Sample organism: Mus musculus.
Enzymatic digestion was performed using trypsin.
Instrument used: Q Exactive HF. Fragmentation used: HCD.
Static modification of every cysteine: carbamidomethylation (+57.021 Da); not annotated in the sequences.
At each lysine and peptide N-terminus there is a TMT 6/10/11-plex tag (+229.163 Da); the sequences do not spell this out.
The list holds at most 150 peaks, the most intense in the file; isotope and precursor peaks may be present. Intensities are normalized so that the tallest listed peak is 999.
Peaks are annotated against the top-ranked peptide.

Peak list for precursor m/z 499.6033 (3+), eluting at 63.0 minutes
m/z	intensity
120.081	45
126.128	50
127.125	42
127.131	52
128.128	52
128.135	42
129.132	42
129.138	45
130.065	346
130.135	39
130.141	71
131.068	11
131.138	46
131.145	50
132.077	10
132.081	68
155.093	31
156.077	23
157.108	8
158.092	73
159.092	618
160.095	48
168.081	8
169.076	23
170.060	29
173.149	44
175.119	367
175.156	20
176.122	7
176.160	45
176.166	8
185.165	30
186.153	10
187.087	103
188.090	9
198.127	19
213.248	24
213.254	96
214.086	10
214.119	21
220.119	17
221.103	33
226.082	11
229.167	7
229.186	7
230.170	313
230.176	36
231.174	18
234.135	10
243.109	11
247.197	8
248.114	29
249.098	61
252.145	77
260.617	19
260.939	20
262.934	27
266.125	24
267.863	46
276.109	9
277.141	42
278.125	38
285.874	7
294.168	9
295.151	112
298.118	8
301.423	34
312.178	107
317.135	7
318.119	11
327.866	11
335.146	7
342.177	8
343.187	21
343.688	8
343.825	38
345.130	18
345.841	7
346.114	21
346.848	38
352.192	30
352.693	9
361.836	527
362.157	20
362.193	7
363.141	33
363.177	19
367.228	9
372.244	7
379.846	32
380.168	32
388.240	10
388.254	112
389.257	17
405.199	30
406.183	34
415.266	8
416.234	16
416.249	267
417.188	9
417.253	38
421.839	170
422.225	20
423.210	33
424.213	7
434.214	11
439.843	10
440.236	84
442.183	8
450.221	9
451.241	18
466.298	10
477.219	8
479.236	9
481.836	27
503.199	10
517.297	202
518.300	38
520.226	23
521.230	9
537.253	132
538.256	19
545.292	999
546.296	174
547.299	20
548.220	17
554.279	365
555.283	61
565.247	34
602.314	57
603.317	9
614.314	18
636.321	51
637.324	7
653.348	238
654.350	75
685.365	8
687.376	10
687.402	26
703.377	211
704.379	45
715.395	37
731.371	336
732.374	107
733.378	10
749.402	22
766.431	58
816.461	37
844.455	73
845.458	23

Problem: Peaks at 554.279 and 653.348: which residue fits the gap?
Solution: The match is valine (V): gap 99.069, residue mass 99.068.

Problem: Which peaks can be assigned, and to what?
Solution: reporter 126.128 | reporter 127.125 | reporter 127.131 | reporter 128.128 | reporter 128.135 | reporter 129.132 | reporter 129.138 | reporter 130.135 | reporter 130.141 | reporter 131.138 | reporter 131.145 | y1-18 157.108 | y1-17 158.092 | imm(W) 159.092 | imm(W) isotope 160.095 | y1 175.119 | y1 isotope 176.122 | internal VN 214.119 | cleaved tag 230.170 | cleaved tag isotope 231.174 | internal NQ 243.109 | internal QH 266.125 | y2-18 294.168 | y2-17 295.151 | y2 312.178 | internal VNQ 342.177 | internal NQH 380.168 | a1 388.254 | a1 isotope 389.257 | b1 416.249 | b1 isotope 417.253 | y3-18 422.225 | y3-17 423.210 | y3-17 isotope 424.213 | y3 440.236 | internal VNQH 479.236 | a2 517.297 | a2 isotope 518.300 | y4-17 537.253 | y4-17 isotope 538.256 | b2 545.292 | b2 isotope 546.296 | b2 2nd isotope 547.299 | y4 554.279 | y4 isotope 555.283 | y5-17 636.321 | y5-17 isotope 637.324 | y5 653.348 | y5 isotope 654.350 | a3 703.377 | a3 isotope 704.379 | b3 731.371 | b3 isotope 732.374 | b3 2nd isotope 733.378 | y6-17 749.402 | y6 766.431 | a4 816.461 | b4 844.455 | b4 isotope 845.458

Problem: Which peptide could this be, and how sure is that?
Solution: WEWLVNQHR
Reliability: near certain
Also possible: -

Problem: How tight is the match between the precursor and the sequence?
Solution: The calculated value is m/z 499.6035, and the resulting error is -0.4 ppm.

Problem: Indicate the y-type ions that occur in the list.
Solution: y1, y2, y3, y4, y5 and y6.

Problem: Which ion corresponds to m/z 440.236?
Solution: You are looking at y3 at m/z 440.236, which corresponds to the last 3 residues (QHR), charge 1+.

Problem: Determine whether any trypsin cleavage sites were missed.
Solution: The peptide contains none.